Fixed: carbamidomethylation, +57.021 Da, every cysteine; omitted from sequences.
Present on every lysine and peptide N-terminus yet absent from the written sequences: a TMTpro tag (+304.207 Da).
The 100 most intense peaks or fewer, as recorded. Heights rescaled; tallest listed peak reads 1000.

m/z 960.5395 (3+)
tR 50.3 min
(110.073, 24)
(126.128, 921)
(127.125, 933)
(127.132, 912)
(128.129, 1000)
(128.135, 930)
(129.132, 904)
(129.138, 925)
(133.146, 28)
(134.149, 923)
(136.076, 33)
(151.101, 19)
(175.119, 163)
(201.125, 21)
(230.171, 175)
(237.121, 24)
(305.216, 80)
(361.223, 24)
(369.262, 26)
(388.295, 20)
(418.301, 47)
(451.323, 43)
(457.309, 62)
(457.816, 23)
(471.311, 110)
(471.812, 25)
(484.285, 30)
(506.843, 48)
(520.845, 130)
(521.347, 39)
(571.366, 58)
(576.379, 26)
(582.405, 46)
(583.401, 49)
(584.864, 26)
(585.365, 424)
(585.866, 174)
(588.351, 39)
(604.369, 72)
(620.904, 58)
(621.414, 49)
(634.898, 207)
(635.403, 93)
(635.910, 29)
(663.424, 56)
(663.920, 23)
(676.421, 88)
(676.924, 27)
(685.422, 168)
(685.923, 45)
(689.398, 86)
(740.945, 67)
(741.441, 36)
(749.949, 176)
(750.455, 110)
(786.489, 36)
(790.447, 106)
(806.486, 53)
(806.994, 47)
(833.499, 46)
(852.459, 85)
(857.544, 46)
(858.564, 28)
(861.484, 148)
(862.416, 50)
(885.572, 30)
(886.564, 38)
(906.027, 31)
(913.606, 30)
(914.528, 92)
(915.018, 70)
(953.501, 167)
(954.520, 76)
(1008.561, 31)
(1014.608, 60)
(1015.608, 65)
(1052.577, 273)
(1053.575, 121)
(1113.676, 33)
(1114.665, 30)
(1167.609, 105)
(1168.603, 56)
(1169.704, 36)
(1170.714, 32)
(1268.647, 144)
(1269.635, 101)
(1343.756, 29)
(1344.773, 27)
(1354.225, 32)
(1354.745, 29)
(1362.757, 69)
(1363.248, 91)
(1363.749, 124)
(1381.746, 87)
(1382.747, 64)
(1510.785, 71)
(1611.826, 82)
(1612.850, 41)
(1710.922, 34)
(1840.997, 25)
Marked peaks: [(126.13, "reporter ion"), (127.13, "reporter ion"), (127.13, "reporter ion"), (128.13, "reporter ion"), (128.14, "reporter ion"), (129.13, "reporter ion"), (129.14, "reporter ion"), (133.15, "reporter ion"), (134.15, "reporter ion"), (136.08, "Imm-Y"), (175.12, "y1"), (201.13, "int VT"), (305.22, "cleaved tag"), (369.26, "b1++"), (471.31, "b3++"), (471.81, "b3++ isotope"), (484.29, "y4-NH3"), (520.85, "b4++"), (521.35, "b4++ isotope"), (585.37, "b5++"), (585.87, "b5++ isotope"), (588.35, "y5"), (634.90, "b6++"), (635.40, "b6++ isotope"), (635.91, "b6++ 2nd isotope"), (676.42, "b7-H2O++"), (676.92, "b7-H2O++ isotope"), (685.42, "b7++"), (685.92, "b7++ isotope"), (689.40, "y6"), (740.95, "b8-H2O++"), (741.44, "b8-H2O++ isotope"), (749.95, "b8++"), (750.46, "b8++ isotope"), (806.49, "b9++"), (806.99, "b9++ isotope"), (852.46, "y7"), (906.03, "b11-NH3++"), (913.61, "a3"), (914.53, "b11++"), (953.50, "y8"), (954.52, "precursor-H2O+++"), (1052.58, "y9"), (1053.58, "y9 isotope"), (1167.61, "y10"), (1168.60, "y10 isotope"), (1169.70, "b5"), (1170.71, "b5 isotope"), (1268.65, "y11"), (1381.75, "y12"), (1382.75, "y12 isotope"), (1510.79, "y13"), (1611.83, "y14"), (1710.92, "y15")]
Best match: KGFVEVTELTDVTYTSNLVR 99%
Chemical formula: C117[13C]14H213N27[15N]4O40
Calculated monoisotopic mass: 2878.5937 Da
Precursor error: +1.0 ppm
Share of listed intensity explained: 83%
Backbone bonds with an ion: 15 of 19
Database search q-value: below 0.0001
Precursor neutral mass: 2878.597 Da
Residues the ladder does not order: G2-F3, S16-V19

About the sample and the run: Organism(s): Mus musculus. Cleavage enzyme: trypsin. These spectra were measured on Orbitrap Fusion Lumos.